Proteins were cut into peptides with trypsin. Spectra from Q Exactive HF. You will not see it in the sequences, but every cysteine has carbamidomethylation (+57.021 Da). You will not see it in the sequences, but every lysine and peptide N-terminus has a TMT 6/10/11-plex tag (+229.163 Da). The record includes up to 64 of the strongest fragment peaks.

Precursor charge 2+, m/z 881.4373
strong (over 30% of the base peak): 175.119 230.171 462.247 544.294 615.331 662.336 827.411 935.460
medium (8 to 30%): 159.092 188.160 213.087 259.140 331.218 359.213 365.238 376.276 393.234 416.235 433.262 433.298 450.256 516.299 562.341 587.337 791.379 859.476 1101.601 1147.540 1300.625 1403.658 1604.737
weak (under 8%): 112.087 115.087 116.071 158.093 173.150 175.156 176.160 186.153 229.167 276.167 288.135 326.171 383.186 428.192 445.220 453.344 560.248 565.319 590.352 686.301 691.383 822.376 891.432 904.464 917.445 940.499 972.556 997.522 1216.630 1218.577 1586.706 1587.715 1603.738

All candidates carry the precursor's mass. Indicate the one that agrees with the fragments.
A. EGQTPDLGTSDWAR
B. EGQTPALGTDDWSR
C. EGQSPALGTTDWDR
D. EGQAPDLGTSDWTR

It is D, EGQAPDLGTSDWTR.

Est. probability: 99%
Fragment matches:
* 112.087 = R-NH3 immonium
* 158.093 = y1-NH3
* 159.092 = W immonium
* 175.119 = y1
* 213.087 = internal-PD
* 230.171 = whole tag
* 259.140 = y2-NH3
* 276.167 = y2
* 288.135 = internal-WT
* 326.171 = internal-PDL
* 331.218 = a1
* 359.213 = b1
* 416.235 = b2
* 445.220 = y3-NH3
* 462.247 = y3
* 516.299 = a3
* 544.294 = b3
* 560.248 = y4-NH3
* 587.337 = a4
* 615.331 = b4
* 822.376 = y7
* 827.411 = b6
* 917.445 = y8-H2O
* 935.460 = y8
* 940.499 = b7
* 997.522 = b8
* 1147.540 = y10
* 1218.577 = y11
* 1300.625 = b11
* 1403.658 = y13
Probably mixed in: YGPNELPAEEGK (2+), giving y1 376.276, y2 433.298, b2 450.256, y3 562.341, y4 691.383, y6 859.476, y7 972.556, y8 1101.601